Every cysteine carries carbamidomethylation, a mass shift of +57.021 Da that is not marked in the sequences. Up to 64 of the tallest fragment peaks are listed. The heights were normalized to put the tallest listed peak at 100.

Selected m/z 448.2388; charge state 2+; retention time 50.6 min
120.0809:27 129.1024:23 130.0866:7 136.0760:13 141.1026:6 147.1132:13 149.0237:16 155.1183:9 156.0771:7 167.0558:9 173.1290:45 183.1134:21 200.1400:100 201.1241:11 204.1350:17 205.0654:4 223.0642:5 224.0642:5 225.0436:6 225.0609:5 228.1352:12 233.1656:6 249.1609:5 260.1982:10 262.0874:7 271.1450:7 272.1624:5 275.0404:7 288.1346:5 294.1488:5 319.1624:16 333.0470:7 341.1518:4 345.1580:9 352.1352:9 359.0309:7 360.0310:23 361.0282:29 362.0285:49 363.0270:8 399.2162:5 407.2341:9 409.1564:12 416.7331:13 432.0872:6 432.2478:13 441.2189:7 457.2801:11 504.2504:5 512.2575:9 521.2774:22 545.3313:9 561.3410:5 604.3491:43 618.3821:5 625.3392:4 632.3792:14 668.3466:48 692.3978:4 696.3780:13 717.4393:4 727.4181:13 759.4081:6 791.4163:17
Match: NLFNM(+15.99)IK
Estimated confidence: almost certain
Monoisotopic mass: 894.4633 Da
Precursor error: -0.3 ppm
Explained intensity: 39%
Bonds covered: 5 of 6
Order not shown by the fragments: N1-L2
Identified fragments:
mz,ion
120.0809,imm F
129.1024,y1-H2O
130.0866,y1-NH3
147.1132,y1
200.1400,a2
228.1352,b2
260.1982,y2
407.2341,y3
409.1564,internal FNM(+15.99)
457.2801,y4-CH4SO
504.2504,y4-NH3
521.2774,y4
604.3491,y5-CH4SO
668.3466,y5

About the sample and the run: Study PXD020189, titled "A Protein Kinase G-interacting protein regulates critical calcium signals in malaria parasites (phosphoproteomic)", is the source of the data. Sample organism: Plasmodium berghei ANKA. Peptides were produced with trypsin as the protease. The experiment used Orbitrap Fusion Lumos as its mass spectrometer.